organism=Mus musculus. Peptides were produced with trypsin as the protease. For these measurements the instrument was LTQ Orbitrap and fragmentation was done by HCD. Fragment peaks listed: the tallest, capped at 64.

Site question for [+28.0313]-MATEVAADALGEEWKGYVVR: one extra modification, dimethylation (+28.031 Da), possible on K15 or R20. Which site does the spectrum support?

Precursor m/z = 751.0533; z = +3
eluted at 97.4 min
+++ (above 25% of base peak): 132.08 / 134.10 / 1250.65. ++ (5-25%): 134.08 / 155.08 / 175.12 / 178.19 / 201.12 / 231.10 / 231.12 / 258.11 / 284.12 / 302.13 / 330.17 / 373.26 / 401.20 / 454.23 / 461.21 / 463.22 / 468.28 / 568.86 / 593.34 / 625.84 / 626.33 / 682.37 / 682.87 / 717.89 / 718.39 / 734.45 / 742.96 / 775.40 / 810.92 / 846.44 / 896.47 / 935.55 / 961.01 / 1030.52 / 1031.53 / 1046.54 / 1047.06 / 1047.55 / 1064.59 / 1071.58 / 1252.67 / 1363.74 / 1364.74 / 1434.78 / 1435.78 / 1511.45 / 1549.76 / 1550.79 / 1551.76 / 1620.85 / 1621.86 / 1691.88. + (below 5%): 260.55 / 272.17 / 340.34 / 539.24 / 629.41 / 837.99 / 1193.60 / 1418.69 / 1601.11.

Checked against y1 at 175.12, y3 at 373.26 and y5 at 593.34: K15 fits, no fit for R20. The location is K15: [+28.0313]-MATEVAADALGEEWK[+28.0313]GYVVR.

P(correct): 90%
Peak annotations: y1 +R at 175.12, y3 +VV at 373.26, y5 +GY at 593.34, y7 +WK[+28.0313] at 935.55, y7(2+) at 468.28, y8 +E at 1064.59, y10 +GE at 1250.65, y10(2+) at 625.84, y11 +L at 1363.74, y11(2+) at 682.37, y12 +A at 1434.78, y12(2+) at 717.89, y13(2+) +D at 775.40, y14 +A at 1620.85, y14(2+) at 810.92, y15 +A at 1691.88, y15(2+) at 846.44, y19(2+) at 1046.54, b2 +[+28.0313]-MA at 231.12, b4 +TE at 461.21, y8-NH3 at 1047.55, b19-NH3(2+) at 1030.52, a1 at 132.08, internal-AAD at 258.11, internal-ATE-H2O at 284.12, internal-ATE at 302.13, internal-TEV at 330.17, y11(2+)+i at 682.87, y12(2+)+i at 718.39, y11+i at 1364.74, y12+i at 1435.78, y14+i at 1621.86